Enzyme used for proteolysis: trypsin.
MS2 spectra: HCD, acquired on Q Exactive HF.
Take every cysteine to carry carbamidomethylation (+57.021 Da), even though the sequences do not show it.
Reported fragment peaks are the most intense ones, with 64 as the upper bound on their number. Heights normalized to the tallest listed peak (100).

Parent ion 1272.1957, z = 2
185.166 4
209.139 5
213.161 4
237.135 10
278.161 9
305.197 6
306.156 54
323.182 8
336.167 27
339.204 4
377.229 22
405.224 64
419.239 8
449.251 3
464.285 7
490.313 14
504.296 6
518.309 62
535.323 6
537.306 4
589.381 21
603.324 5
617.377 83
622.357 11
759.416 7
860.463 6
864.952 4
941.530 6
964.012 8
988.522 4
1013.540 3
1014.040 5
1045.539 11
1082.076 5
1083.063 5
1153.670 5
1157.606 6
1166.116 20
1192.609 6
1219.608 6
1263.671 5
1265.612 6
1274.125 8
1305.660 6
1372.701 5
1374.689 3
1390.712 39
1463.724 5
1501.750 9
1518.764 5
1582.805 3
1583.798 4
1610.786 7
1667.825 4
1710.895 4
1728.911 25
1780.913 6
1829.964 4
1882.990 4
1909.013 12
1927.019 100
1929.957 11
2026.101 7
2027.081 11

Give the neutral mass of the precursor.
2542.377 Da [(m/z − 1.00728) × 2].

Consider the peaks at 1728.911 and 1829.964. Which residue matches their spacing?
The residue mass of threonine (T) is 101.048, which matches the gap of 101.053.

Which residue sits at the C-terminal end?
Lysine (K)

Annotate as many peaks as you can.
464.285 y4
535.323 y5
622.357 y6
759.416 y7
860.463 y8
988.522 y10
1045.539 y11
1192.609 y12
1390.712 y14
1518.764 y15
1728.911 y17
864.952 y17 2+
1829.964 y18
1927.019 y19
964.012 y19 2+
2026.101 y20
1013.540 y20 2+
1082.076 y21 2+
1166.116 y23 2+
213.161 b2
518.309 b5
617.377 b6
1153.670 b11
1372.701 y14-H2O
1501.750 y15-NH3
1710.895 y17-H2O
1909.013 y19-H2O
1157.606 y23-NH3 2+
185.166 a2
490.313 a5
589.381 a6
1263.671 parent-NH3 2+
209.139 internal-HV-CO
237.135 internal-HV
306.156 internal-PAH
339.204 internal-PIQ
405.224 internal-VPAH
537.306 internal-PTPIQ
603.324 internal-PAHVPT
1014.040 y20 2+ isotope

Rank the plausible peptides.
IVPAHVPTPIQPTFGGATHSAFGLK
Conf.: 99%

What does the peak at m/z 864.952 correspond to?
The peak at m/z 864.952 is assigned to y17 2+, which represents the last 17 residues (PIQPTFGGATHSAFGLK), charge 2+.

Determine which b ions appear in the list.
b2, b5, b6 and b11.

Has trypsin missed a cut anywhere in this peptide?
None were missed.

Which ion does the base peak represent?
m/z 1927.019 is labelled y19, which refers to the last 19 residues (PTPIQPTFGGATHSAFGLK), charge 1+.